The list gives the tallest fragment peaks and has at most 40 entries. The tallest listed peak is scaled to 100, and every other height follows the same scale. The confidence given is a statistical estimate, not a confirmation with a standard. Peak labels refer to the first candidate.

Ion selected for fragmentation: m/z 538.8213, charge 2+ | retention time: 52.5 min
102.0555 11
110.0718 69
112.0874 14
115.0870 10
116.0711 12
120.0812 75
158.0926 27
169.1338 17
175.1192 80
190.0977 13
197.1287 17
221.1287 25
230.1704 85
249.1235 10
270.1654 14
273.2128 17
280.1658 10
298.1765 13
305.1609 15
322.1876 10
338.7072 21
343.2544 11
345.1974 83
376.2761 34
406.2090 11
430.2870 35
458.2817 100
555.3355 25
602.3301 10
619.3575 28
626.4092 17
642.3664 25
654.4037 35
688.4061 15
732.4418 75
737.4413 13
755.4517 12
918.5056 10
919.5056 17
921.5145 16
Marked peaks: 175.1192 y1 +R | 322.1876 y2 +F | 619.3575 y5 +PVT | 732.4418 y6 +L | 345.1974 b1 +[TMT6plex]-D | 458.2817 b2 +L | 555.3355 b3 +P | 654.4037 b4 +V | 755.4517 b5 +T | 158.0926 y1-NH3 | 305.1609 y2-NH3 | 406.2090 y3-NH3 | 602.3301 y5-NH3 | 737.4413 b5-H2O | 430.2870 a2 | 626.4092 a4 | 169.1338 internal PV-CO | 197.1287 internal PV | 221.1287 internal TF-CO | 249.1235 internal TF | 280.1658 internal PVT-H2O | 298.1765 internal PVT | 112.0874 Imm-R-NH3 | 120.0812 Imm-F | 230.1704 cleaved tag
Ranked matches:
  [TMT6plex]-DLPVTFR - 99%
Chemical formula: C47[13C]4H82N11[15N]O13
Mass error: +4.8 ppm
Cleavages seen: 6 of 6
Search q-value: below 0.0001
Protein's organism: Mus musculus
Observed mass: 1075.628 Da
Residues the ladder does not order: none

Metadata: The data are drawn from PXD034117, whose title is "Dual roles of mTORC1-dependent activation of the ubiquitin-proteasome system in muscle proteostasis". The specimen is from Mus musculus. Experimental condition: material: skeletal muscle. The digesting enzyme was trypsin. MS instrument: Q Exactive HF.